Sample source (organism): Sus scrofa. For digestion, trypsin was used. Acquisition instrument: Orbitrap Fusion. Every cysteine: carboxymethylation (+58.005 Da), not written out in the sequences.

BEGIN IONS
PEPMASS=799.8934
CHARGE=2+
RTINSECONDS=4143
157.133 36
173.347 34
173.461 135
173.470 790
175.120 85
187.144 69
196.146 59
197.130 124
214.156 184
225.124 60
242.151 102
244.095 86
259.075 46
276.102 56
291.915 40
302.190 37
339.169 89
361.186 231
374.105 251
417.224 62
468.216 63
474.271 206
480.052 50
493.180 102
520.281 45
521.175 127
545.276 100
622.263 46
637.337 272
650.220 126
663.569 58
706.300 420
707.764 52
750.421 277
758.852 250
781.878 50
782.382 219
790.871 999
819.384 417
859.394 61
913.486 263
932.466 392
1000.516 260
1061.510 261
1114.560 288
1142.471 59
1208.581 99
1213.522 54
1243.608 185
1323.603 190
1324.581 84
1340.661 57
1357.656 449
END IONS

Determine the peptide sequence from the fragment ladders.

At charge 2+, a precursor m/z of 799.8934 gives a neutral mass of 1597.772 Da.

y-ion series, C-terminus onward, starting at 19.018 (water plus a proton):
y1 175.120: +156.102 = R
y(n) 361.186: +186.066 = a gap (could be W, or A + D, or E + G, in either order)
y(n) 474.271: +113.085 = L/I
y(n) 637.337: +163.066 = Y
y(n) 750.421: +113.084 = L/I
y(n) 913.486: +163.065 = Y
y(n) 1000.516: +87.030 = S
y(n) 1114.560: +114.044 = N
y(n) 1243.608: +129.048 = E
y(n) 1357.656: +114.048 = N
What is left from the last y ion to MH+: 241.12 = a gap (could be L/I + Q, in either order)

Together the steps give <241.12>NENSYLYL<186.066>R, with each open stretch written as its mass. L is written for L/I.

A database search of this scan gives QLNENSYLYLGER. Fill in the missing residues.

241.12: QL, 241.143 by calculation
186.066: GE, 186.064 by calculation
Its calculated mass is 1597.774 Da, and the precursor gives 1597.772.

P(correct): 99%
Marked peaks: y1 175.120, a2 214.156, b2-NH3 225.124, b2 242.151, b3-NH3 339.169, y3 361.186, b4-NH3 468.216, y4 474.271, y5 637.337, y6 750.421, y7 913.486, y8 1000.516, y9 1114.560, y10 1243.608, y11 1357.656
Probable second peptide in the scan: QM[+15.9949]DFELLCQNGAR (2+, m/z 799.85): b2 276.102, y4 417.224, y6 706.300, y7 819.384, y8 932.466, y9 1061.510, y10 1208.581, y11 1323.603